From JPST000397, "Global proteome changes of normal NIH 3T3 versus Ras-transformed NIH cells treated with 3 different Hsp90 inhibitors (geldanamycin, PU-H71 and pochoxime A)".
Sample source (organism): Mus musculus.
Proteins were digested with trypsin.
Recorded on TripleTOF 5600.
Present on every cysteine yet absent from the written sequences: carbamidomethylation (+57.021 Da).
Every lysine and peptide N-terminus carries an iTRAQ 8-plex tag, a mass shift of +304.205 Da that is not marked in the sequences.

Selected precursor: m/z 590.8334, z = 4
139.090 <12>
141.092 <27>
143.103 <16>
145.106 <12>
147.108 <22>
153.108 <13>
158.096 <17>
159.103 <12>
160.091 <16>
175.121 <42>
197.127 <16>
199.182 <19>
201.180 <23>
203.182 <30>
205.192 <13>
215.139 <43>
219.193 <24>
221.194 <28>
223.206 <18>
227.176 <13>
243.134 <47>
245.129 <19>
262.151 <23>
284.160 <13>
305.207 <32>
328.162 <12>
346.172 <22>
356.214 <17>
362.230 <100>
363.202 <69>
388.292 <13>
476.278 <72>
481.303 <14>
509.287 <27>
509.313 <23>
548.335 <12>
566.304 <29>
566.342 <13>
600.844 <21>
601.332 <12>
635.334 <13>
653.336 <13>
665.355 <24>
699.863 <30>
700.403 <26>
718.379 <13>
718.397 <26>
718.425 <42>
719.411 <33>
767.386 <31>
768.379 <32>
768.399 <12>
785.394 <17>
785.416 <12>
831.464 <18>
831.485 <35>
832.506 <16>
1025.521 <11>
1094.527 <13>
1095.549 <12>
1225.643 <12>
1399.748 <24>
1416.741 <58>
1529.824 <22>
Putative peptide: GFGSDKESILELITSR
Match confidence: almost certain, 99%
Modified residues: only the fixed ones; Precursor error: -6.9 ppm; Cleavages seen: 11 of 15; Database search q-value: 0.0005; Residues whose order the peaks leave open: F2-D5, E11-L12
Annotated peaks: y1 at 175.121, y2 at 262.151, y3 at 363.202, y4 at 476.278, y6 at 718.397, y7 at 831.485, b1 at 362.230, b5 at 768.379, b6^2+ at 600.844, b7^2+ at 665.355, b8 at 1416.741, b9 at 1529.824, y2-17 at 245.129, y3-17 at 346.172, y6-18 at 700.403, b4-18 at 635.334, b8-17 at 1399.748, b8-18^2+ at 699.863, a2 at 481.303, int ILE at 356.214